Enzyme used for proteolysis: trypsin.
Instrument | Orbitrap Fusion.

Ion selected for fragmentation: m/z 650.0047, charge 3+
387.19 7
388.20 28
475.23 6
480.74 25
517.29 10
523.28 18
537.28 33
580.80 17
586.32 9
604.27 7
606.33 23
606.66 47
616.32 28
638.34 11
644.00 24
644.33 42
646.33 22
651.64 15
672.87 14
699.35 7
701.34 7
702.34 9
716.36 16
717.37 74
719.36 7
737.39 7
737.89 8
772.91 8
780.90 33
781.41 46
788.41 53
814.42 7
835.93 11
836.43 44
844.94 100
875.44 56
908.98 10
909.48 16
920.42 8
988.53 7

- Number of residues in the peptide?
  17 residues long.

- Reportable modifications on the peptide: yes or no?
  None to report.

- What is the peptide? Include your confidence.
  MKQSEIKDLSAAELQEK (secure)

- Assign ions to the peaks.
  y4 517.29, y5 646.33, y7 788.41, y8 875.44, y9 988.53, y12^2+ 672.87, y13^2+ 737.39, y14^2+ 780.90, y15^2+ 844.94, y16^2+ 908.98, y16^3+ 606.33, b3 388.20, b4 475.23, b5 604.27, b8^2+ 480.74, b9^2+ 537.28, b10^2+ 580.80, b11^2+ 616.32, b13^2+ 716.36, b14^2+ 772.91, y15-18^2+ 835.93, y15-17^2+ 836.43, b6-18 699.35, precursor-18^3+ 644.00, precursor-17^3+ 644.33, y16^3+ 13C 606.66, y13^2+ 13C 737.89, y14^2+ 13C 781.41, y16^2+ 13C 909.48